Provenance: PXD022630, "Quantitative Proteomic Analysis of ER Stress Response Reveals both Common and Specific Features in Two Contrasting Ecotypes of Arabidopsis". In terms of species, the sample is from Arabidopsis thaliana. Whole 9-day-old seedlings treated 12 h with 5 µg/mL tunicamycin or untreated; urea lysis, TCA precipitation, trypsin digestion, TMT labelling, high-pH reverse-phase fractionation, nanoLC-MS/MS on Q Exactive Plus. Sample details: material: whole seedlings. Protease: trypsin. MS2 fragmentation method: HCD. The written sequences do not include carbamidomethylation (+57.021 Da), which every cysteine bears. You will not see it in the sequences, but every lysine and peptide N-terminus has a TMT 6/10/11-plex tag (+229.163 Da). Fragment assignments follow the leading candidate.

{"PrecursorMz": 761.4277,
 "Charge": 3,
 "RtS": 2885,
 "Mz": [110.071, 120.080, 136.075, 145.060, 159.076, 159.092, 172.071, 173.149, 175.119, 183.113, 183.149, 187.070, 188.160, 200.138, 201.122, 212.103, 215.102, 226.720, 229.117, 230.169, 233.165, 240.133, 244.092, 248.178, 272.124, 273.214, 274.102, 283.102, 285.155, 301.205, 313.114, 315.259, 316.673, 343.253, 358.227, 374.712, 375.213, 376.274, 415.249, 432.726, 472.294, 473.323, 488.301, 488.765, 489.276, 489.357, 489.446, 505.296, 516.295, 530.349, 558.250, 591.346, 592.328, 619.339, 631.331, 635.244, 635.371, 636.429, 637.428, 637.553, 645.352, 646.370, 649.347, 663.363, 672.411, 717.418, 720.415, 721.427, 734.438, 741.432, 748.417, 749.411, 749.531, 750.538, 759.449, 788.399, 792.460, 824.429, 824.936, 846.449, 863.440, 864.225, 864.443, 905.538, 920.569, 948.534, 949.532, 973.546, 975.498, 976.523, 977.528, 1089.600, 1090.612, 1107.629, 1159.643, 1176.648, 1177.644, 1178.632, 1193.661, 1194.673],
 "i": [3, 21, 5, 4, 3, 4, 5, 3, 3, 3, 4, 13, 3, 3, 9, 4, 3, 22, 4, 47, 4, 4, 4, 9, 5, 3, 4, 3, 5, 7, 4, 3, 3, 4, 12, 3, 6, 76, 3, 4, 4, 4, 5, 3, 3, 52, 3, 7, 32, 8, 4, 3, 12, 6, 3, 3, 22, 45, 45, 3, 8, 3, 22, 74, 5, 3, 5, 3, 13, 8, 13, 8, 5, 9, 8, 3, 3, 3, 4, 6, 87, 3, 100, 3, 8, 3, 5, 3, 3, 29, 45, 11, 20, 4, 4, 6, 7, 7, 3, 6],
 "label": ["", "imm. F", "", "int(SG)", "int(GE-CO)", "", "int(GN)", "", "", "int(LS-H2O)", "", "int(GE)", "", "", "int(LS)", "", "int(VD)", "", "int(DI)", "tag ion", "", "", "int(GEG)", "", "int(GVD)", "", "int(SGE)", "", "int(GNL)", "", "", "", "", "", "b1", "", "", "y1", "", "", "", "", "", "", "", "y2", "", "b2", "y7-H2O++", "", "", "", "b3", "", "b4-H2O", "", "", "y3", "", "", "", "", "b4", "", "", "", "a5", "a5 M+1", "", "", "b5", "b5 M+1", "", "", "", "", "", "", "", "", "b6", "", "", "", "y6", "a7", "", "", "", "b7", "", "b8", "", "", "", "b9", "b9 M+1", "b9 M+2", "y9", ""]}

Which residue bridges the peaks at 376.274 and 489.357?
Gap: 113.083 | Match: leucine or isoleucine (L/I) | Residue mass: 113.084

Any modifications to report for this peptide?
No reportable modification.

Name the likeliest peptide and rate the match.
QFSGVDILSGEGNLFIK (99%)

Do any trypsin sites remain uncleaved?
None.